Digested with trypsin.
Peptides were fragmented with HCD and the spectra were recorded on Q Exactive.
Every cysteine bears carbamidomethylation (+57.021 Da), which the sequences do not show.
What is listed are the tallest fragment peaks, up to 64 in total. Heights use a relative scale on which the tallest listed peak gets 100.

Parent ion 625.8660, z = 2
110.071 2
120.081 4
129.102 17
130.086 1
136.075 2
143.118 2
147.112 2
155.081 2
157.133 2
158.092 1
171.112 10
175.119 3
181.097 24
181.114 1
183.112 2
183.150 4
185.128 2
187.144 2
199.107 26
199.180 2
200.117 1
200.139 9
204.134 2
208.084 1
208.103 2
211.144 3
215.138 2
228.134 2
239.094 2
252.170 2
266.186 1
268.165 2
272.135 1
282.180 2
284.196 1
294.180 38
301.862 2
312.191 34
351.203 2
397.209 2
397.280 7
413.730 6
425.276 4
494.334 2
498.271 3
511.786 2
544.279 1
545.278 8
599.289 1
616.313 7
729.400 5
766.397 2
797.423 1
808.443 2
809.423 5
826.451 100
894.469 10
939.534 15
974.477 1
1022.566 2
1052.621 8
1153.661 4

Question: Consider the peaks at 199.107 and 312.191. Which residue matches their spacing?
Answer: Subtraction gives 113.084, which matches the residue mass of leucine or isoleucine (L/I) (113.084).

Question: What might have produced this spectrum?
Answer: PTILPLAGAQNR (high)

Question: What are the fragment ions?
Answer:
m/z 157.133: int. LA-CO
m/z 158.092: y1-NH3
m/z 171.112: a2
m/z 175.119: y1
m/z 181.097: b2-H2O
m/z 183.150: int. LP-CO
m/z 185.128: int. LA
m/z 187.144: int. TI-CO
m/z 199.107: b2
m/z 211.144: int. LP
m/z 215.138: int. TI
m/z 272.135: y2-NH3
m/z 282.180: int. PLA
m/z 284.196: a3
m/z 294.180: b3-H2O
m/z 312.191: b3
m/z 397.280: a4
m/z 413.730: y8^2
m/z 425.276: b4
m/z 545.278: y5
m/z 599.289: y6-NH3
m/z 616.313: y6
m/z 729.400: y7
m/z 809.423: y8-NH3
m/z 826.451: y8
m/z 939.534: y9
m/z 1052.621: y10
m/z 1153.661: y11